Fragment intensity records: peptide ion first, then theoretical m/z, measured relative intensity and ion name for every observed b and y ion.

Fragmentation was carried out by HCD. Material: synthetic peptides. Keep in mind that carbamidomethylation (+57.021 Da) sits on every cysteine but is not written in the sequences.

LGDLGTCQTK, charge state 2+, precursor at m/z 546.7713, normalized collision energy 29
[147.113:4] "y1"
[171.113:17] "b2"
[248.160:5] "y2"
[286.140:76] "b3"
[376.219:4] "y3"
[399.224:4] "b4"
[404.205:3] "y7²⁺"
[456.245:2] "b5"
[536.250:12] "y4"
[637.297:17] "y5"
[694.319:100] "y6"
[807.403:29] "y7"
[922.430:26] "y8"
[979.451:52] "y9"

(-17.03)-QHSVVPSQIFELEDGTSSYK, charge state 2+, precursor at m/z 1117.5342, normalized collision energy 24
[147.113:1] "y1"
[249.098:5] "b2"
[310.176:2] "y2"
[336.130:9] "b3"
[397.208:2] "y3"
[435.199:69] "b4"
[484.240:2] "y4"
[534.267:100] "b5"
[642.309:9] "y6"
[757.336:4] "y7"
[846.410:3] "b8"
[850.904:5] "y15²⁺"
[886.379:5] "y8"
[900.439:5] "y16²⁺"
[959.495:6] "b9"
[999.463:5] "y9"
[1106.563:3] "b10"
[1128.505:4] "y10"
[1235.605:2] "b11"
[1275.574:8] "y11"
[1348.690:2] "b12"
[1388.658:4] "y12"
[1477.732:2] "b13"
[1516.717:1] "y13"
[1592.759:2] "b14"
[1603.749:2] "y14"
[1700.801:68] "y15"
[1799.870:6] "y16"

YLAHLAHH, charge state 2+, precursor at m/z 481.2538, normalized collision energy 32
[156.077:100] "y1"
[277.155:33] "b2"
[293.136:17] "y2"
[307.662:37] "y5²⁺"
[343.180:35] "y6²⁺"
[348.192:3] "b3"
[364.173:25] "y3"
[399.722:23] "y7²⁺"
[477.257:38] "y4"
[485.251:15] "b4"
[598.335:15] "b5"
[614.316:29] "y5"
[669.372:23] "b6"
[685.353:62] "y6"
[798.437:8] "y7"
[806.431:15] "b7"

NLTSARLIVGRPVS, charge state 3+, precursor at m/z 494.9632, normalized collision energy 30
[228.134:6] "b2"
[302.171:1] "y3"
[515.294:5] "y5"
[534.338:4] "y10²⁺"
[577.854:23] "y11²⁺"
[614.362:8] "y6"
[628.378:100] "y12²⁺"
[684.920:5] "y13²⁺"
[727.446:1] "y7"

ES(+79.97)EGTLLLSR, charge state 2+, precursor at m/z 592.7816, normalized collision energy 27
[175.119:9] "y1"
[262.151:66] "y2"
[297.048:4] "b2"
[351.729:1] "y6²⁺"
[375.235:100] "y3"
[426.091:1] "b3"
[488.319:94] "y4"
[601.403:62] "y5"
[702.451:18] "y6"
[759.472:36] "y7"
[888.515:8] "y8"

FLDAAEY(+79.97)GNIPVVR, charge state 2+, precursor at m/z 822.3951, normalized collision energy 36
[175.119:25] "y1"
[261.160:21] "b2"
[274.187:11] "y2"
[373.256:5] "y3"
[376.187:43] "b3"
[447.224:6] "b4"
[470.309:100] "y4"
[518.261:1] "b5"
[583.393:14] "y5"
[697.436:7] "y6"
[754.457:36] "y7"
[997.487:33] "y8"
[1126.529:20] "y9"
[1197.566:40] "y10"
[1268.604:17] "y11"
[1383.630:20] "y12"

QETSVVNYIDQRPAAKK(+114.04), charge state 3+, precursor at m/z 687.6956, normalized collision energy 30
[258.108:21] "b2"
[261.156:28] "y1"
[359.156:5] "b3"
[389.251:11] "y2"
[392.743:2] "y6²⁺"
[446.188:1] "b4"
[456.772:38] "y7²⁺"
[460.288:4] "y3"
[514.286:9] "y8²⁺"
[545.257:2] "b5"
[570.828:16] "y9²⁺"
[628.378:13] "y5"
[652.359:30] "y10²⁺"
[709.381:79] "y11²⁺"
[758.915:100] "y12²⁺"
[784.479:5] "y6"
[808.449:23] "y13²⁺"
[836.918:1] "b15²⁺"
[851.965:26] "y14²⁺"
[900.966:2] "b16²⁺"
[902.489:35] "y15²⁺"
[912.537:19] "y7"
[967.010:5] "y16²⁺"
[1027.564:17] "y8"
[1140.648:10] "y9"
[1303.712:4] "y10"
[1417.755:4] "y11"

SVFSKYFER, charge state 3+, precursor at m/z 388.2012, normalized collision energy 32
[175.119:19] "y1"
[187.108:12] "b2"
[226.119:2] "y3²⁺"
[304.162:6] "y2"
[371.698:13] "y5²⁺"
[415.214:16] "y6²⁺"
[451.230:33] "y3"
[488.748:17] "y7²⁺"
[614.293:100] "y4"
[742.388:31] "y5"
[829.420:34] "y6"

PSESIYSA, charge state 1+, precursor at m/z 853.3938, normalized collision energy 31
[185.092:28] "b2"
[314.135:56] "b3"
[340.150:11] "y3"
[401.167:100] "b4"
[514.251:28] "b5"
[677.314:9] "b6"

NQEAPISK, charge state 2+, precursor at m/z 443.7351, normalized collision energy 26
[147.113:15] "y1"
[222.644:3] "y4²⁺"
[234.145:33] "y2"
[243.109:39] "b2"
[372.151:13] "b3"
[515.319:83] "y5"
[644.361:100] "y6"
[772.420:5] "y7"